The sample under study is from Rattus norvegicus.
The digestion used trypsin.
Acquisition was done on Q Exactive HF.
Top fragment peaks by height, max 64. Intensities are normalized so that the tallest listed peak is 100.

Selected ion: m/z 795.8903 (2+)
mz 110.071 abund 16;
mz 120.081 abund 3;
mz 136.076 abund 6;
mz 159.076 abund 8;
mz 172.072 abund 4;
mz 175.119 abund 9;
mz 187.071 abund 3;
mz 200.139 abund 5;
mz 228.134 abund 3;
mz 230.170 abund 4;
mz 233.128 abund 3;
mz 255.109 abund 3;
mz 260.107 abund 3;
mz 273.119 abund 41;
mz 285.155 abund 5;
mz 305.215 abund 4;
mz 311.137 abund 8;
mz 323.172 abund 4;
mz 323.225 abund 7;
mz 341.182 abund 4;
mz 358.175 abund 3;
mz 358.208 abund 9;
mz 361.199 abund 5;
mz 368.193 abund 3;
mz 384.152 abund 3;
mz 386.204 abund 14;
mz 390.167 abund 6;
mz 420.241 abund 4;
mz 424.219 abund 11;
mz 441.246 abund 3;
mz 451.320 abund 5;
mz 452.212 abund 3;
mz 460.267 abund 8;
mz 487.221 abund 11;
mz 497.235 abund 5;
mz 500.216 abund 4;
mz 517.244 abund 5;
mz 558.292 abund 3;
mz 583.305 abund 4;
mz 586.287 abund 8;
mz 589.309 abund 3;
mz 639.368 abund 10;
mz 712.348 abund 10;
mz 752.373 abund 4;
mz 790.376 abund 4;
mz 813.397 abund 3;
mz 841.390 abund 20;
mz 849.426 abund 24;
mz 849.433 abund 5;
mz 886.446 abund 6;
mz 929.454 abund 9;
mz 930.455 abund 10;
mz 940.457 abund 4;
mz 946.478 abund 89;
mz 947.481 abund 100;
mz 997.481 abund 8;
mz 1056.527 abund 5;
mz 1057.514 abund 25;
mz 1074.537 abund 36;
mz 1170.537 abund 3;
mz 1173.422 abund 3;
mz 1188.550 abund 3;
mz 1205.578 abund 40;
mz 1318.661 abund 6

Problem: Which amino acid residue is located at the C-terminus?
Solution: Arginine, symbol R.

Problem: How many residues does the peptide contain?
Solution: Length: 13 residues.

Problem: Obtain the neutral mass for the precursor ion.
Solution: The neutral mass is 1589.766 Da, from (m/z − 1.00728) × 2.

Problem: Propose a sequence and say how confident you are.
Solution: TGNLMQPPYEVWR
ID confidence: almost certain
Other contenders: -

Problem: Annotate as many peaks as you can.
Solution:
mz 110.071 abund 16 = n/a;
mz 120.081 abund 3 = n/a;
mz 136.076 abund 6 = immonium Y;
mz 159.076 abund 8 = b2;
mz 172.072 abund 4 = int(GN);
mz 175.119 abund 9 = y1;
mz 187.071 abund 3 = n/a;
mz 200.139 abund 5 = int(NL-CO);
mz 228.134 abund 3 = int(NL);
mz 230.170 abund 4 = n/a;
mz 233.128 abund 3 = n/a;
mz 255.109 abund 3 = b3-H2O;
mz 260.107 abund 3 = int(MQ);
mz 273.119 abund 41 = b3;
mz 285.155 abund 5 = int(GNL);
mz 305.215 abund 4 = n/a;
mz 311.137 abund 8 = n/a;
mz 323.172 abund 4 = int(QPP);
mz 323.225 abund 7 = n/a;
mz 341.182 abund 4 = n/a;
mz 358.175 abund 3 = int(PPY);
mz 358.208 abund 9 = a4;
mz 361.199 abund 5 = y2;
mz 368.193 abund 3 = b4-H2O;
mz 384.152 abund 3 = n/a;
mz 386.204 abund 14 = b4;
mz 390.167 abund 6 = int(PYE);
mz 420.241 abund 4 = n/a;
mz 424.219 abund 11 = n/a;
mz 441.246 abund 3 = n/a;
mz 451.320 abund 5 = n/a;
mz 452.212 abund 3 = n/a;
mz 460.267 abund 8 = y3;
mz 487.221 abund 11 = int(PPYE);
mz 497.235 abund 5 = n/a;
mz 500.216 abund 4 = b5-NH3;
mz 517.244 abund 5 = b5;
mz 558.292 abund 3 = n/a;
mz 583.305 abund 4 = n/a;
mz 586.287 abund 8 = int(PPYEV);
mz 589.309 abund 3 = y4;
mz 639.368 abund 10 = n/a;
mz 712.348 abund 10 = n/a;
mz 752.373 abund 4 = y5;
mz 790.376 abund 4 = n/a;
mz 813.397 abund 3 = n/a;
mz 841.390 abund 20 = n/a;
mz 849.426 abund 24 = y6;
mz 849.433 abund 5 = n/a;
mz 886.446 abund 6 = n/a;
mz 929.454 abund 9 = y7-NH3;
mz 930.455 abund 10 = y7-NH3 M+1;
mz 940.457 abund 4 = n/a;
mz 946.478 abund 89 = y7;
mz 947.481 abund 100 = y7 M+1;
mz 997.481 abund 8 = n/a;
mz 1056.527 abund 5 = y8-H2O;
mz 1057.514 abund 25 = y8-NH3;
mz 1074.537 abund 36 = y8;
mz 1170.537 abund 3 = n/a;
mz 1173.422 abund 3 = n/a;
mz 1188.550 abund 3 = y9-NH3;
mz 1205.578 abund 40 = y9;
mz 1318.661 abund 6 = y10